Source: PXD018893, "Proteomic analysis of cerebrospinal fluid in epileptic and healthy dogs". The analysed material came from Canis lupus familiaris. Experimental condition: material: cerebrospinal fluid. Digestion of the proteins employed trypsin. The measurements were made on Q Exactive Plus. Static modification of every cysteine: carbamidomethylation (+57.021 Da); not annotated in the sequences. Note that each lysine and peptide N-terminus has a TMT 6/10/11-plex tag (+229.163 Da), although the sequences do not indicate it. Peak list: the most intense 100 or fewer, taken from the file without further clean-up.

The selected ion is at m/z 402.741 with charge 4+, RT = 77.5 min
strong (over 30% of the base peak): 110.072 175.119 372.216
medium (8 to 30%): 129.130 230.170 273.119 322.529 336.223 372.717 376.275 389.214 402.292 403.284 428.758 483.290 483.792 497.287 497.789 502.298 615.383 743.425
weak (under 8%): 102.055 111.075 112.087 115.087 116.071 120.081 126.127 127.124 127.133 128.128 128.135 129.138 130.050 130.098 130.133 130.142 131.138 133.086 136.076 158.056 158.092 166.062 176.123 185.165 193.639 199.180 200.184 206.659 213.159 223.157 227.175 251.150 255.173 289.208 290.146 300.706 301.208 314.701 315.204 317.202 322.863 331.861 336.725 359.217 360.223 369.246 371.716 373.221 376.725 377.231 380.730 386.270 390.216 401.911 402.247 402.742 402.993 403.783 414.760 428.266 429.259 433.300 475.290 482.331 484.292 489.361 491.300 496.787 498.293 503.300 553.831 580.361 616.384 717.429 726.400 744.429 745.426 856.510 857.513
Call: RIEDIHLLVDR (almost certain)
Modifications: only the fixed ones
Monoisotopic mass: 1606.9358 Da
Explained intensity: 74%
Bonds covered: 9 of 10
Protein: Autotaxin (ENPP2, A0A8C0YTW1)
Organism: Canis lupus
Peak labels:
110.072	imm H
372.216	b4++
175.119	y1
372.717	b4++ M+1
502.298	y4
389.214	y3
497.287	b6++
743.425	b4
428.758	b5++
615.383	y5
273.119	y2-NH3
497.789	b6++ M+1
129.130	reporter ion
230.170	cleaved tag
130.133	reporter ion
503.300	y4 M+1
185.165	internal LV-CO
158.092	y1-NH3
314.701	b3++
373.221	b4++ M+2
429.259	b5++ M+1
131.138	reporter ion
199.180	internal LL-CO
856.510	b5
128.135	reporter ion
128.128	reporter ion
744.429	b4 M+1
127.133	reporter ion
111.075	imm H M+1
176.123	y1 M+1
290.146	y2
616.384	y5 M+1
331.861	b6+++
726.400	b4-NH3
227.175	internal LL
129.138	reporter ion
126.127	reporter ion
390.216	y3 M+1
223.157	internal IH-CO
127.124	reporter ion
857.513	b5 M+1
213.159	internal LV
112.087	imm R-NH3
251.150	internal IH
102.055	imm E
130.142	reporter ion
376.725	y6++
553.831	b7++
498.293	b6++ M+2
402.993	p++++ M+1
193.639	b1++
482.331	b2-NH3
200.184	internal LL-CO M+1
402.742	p++++
315.204	b3++ M+1
745.426	b4 M+2
386.270	b1